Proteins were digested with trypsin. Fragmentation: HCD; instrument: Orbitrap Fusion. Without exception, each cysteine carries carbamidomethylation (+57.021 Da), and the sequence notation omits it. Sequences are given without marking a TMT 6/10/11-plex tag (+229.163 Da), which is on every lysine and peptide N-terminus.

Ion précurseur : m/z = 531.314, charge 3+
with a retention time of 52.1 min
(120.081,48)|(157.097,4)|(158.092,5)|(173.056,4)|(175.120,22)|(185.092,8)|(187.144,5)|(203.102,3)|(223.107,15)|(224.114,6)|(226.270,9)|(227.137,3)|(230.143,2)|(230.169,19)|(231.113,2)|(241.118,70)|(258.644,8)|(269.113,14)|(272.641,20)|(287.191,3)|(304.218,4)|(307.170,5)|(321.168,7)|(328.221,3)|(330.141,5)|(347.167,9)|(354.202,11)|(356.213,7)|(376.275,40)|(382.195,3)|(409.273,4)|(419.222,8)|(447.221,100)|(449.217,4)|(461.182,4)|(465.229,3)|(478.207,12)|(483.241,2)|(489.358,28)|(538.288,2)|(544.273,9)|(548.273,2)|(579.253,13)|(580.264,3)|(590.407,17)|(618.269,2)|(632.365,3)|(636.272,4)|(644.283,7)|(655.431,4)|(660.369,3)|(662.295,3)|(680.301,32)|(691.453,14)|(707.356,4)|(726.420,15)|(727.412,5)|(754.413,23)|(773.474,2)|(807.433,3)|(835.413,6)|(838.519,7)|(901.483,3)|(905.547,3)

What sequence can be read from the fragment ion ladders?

The neutral mass calculated from the precursor m/z 531.314 and charge 3+ is 1590.920 Da.

The y series is read from the C-terminus and starts from water plus a proton (19.018):
y1 376.275: +357.257 = K(+229.16)
y2 489.358: +113.083 = L/I
y3 590.407: +101.049 = T
y4 691.453: +101.046 = T
y5 838.519: +147.066 = F
Gap from the last y ion to MH+: 753.41 = residues not identified by this step

From the N-terminus, the b series, with one proton (1.007) as its origin:
b1 287.191: +286.184 = G with the terminal +229.16
b2 447.221: +160.030 = C(+57.02)
b3 544.273: +97.052 = P
b5 754.413: +210.140 = a gap that may be L/I + P (this step gives no order)
b6 901.483: +147.070 = F

These steps get as far as GCP(210.140 Da)FTTLK, leaving the gaps open. Leu and Ile weigh the same, so both are written L.

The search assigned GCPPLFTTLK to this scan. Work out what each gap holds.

210.140 Da is PL, whose residues add up to 210.137.
Calculated mass 1590.921 Da; observed 1590.920 Da.

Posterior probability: 0.99
Identified fragments: {"imm. F": 120.081, "int. TT-18": 185.092, "int. TT": 203.102, "intact tag": 230.169, "b1": 287.191, "y1": 376.275, "a2": 419.222, "b2": 447.221, "y2": 489.358, "b3": 544.273, "y3": 590.407, "y4": 691.453, "a5": 726.420, "b5": 754.413, "y5": 838.519, "b6": 901.483}